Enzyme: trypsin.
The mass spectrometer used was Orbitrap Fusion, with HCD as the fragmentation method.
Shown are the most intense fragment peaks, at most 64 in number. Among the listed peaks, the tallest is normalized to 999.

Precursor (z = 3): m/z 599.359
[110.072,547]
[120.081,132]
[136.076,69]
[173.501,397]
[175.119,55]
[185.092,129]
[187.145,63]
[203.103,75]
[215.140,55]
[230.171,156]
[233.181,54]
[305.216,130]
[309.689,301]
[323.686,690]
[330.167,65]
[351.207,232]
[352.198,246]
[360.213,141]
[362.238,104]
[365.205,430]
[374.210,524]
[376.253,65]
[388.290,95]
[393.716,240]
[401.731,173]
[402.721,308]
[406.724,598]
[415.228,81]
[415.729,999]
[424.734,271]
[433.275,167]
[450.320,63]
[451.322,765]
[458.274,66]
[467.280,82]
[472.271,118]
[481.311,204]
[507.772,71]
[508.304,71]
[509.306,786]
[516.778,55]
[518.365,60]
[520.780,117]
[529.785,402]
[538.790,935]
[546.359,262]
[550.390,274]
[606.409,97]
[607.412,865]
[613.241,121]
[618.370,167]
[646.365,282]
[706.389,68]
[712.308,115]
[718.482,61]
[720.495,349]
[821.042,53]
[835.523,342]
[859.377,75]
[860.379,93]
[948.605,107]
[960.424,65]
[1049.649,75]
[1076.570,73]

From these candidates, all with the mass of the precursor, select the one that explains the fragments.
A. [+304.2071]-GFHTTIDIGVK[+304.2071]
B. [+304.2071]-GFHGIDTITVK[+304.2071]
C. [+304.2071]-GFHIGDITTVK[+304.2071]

Best fit: A

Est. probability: 99%
Explained peaks: b5-H2O++ (415.729), b7++ (538.790), y3+ (607.412), b2+ (509.306), y1+ (451.322), b3++ (323.686), Imm-H (110.072), b4++ (374.210), b4-H2O++ (365.205), b7-H2O++ (529.785), y4+ (720.495), y5+ (835.523), b3+ (646.365), y2+ (550.390), b5++ (424.734), a2+ (481.311), a3+ (618.370), Imm-F (120.081), intact tag (305.216), TT-H2O internal (185.092), b6-H2O++ (472.271), y6+ (948.605), b1+ (362.238), TT internal (203.103), y7+ (1049.649), b7+ (1076.570), TID internal (330.167), TI-CO internal (187.145), TI internal (215.140)